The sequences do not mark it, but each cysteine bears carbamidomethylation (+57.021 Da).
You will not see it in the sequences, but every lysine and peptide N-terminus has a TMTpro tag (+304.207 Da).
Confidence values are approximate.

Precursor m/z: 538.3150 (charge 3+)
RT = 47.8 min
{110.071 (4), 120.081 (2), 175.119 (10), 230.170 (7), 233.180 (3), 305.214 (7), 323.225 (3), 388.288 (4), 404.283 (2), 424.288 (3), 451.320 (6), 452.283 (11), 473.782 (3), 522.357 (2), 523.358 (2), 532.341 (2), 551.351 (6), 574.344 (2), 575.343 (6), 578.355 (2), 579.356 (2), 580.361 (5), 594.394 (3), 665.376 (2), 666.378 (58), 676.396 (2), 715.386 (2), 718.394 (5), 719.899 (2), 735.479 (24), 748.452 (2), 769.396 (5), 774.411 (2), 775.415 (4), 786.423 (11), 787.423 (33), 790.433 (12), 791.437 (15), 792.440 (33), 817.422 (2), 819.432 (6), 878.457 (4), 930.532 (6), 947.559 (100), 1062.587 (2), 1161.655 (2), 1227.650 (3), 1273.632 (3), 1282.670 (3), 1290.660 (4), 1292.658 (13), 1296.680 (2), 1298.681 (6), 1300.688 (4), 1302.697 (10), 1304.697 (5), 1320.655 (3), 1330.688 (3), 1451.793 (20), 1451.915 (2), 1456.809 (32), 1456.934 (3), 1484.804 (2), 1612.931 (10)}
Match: FVDPDKQR, very high, 99%
PTMs: only the fixed ones
Monoisotopic mass: 1611.9230 Da
Precursor error: +0.1 ppm
Intensity explained: 44%
Bond coverage: 5 of 7
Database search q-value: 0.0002
Taxon: Rattus norvegicus
Stretches of unproven order: P4-D5, K6-Q7
Peak annotations: 120.081 -> immonium F | 175.119 -> y1 | 305.214 -> cleaved tag | 424.288 -> a1 | 452.283 -> b1 | 523.358 -> a2 | 551.351 -> b2 | 666.378 -> b3 | 676.396 -> internal DKQ | 735.479 -> y3 | 878.457 -> b5 | 930.532 -> y5-NH3 | 947.559 -> y5 | 1062.587 -> y6 | 1161.655 -> y7 | 1612.931 -> p

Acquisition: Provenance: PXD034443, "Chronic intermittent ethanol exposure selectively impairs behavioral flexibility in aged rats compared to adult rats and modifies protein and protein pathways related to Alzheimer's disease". The sample material stems from Rattus norvegicus. Sample conditions: material: hippocampus; time: young adult (8 weeks old at start); tmt mix: ethanol gavage and water gavage rats; fraction: 8. Digested with trypsin. The instrument was Q Exactive HF.